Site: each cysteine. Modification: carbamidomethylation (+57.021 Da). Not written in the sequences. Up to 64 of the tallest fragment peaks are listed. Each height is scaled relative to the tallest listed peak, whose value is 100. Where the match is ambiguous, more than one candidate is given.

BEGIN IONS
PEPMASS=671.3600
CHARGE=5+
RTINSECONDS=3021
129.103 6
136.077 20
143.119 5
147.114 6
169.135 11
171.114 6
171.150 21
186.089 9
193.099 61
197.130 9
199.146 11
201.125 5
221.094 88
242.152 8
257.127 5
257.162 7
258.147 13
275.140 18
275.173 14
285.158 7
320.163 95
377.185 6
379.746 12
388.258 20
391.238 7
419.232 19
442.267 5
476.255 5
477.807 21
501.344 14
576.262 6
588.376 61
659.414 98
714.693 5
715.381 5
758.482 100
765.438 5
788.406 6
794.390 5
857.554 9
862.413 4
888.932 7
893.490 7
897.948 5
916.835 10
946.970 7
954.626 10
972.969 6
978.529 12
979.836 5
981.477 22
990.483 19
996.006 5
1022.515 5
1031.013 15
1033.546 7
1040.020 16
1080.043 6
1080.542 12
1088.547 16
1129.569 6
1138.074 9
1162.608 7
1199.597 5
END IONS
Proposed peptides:
- GYVVGQALQLHADVENQSGKDTSPVVASLLQK selected as M+1	90%
Chemical formula: C146H239N41O49; Calculated mass: 3350.7470 Da; Matched intensity: 77%; Bonds covered: 15 of 31; Protein match: Arrestin domain-containing protein 1 (ARRDC1, Q8N5I2); Protein's organism: Homo sapiens
Fragment assignments: y1-18 129.103; imm. Y 136.077; int. VA-28 143.119; y1 147.114; int. PV-28 169.135; int. VA 171.114; int. VV-28 171.150; int. GQ 186.089; a2 193.099; int. PV 197.130; int. VV 199.146; int. SL 201.125; b2 221.094; int. LQ 242.152; int. GQA 257.127; y2-18 257.162; y2-17 258.147; y2 275.173; int. VGQ 285.158; b3 320.163; y7(2+) 379.746; y3 388.258; a4 391.238; b4 419.232; int. SLLQ 442.267; b5 476.255; y9(2+) 477.807; y4 501.344; y5 588.376; y6 659.414; y7 758.482; y15(2+) 765.438; y8 857.554; y26(3+) 916.835; b18-17(2+) 946.970; y28(3+) 978.529; b23(2+) 1199.597

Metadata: Organism(s): Homo sapiens. Protease: trypsin. Fragmentation | HCD.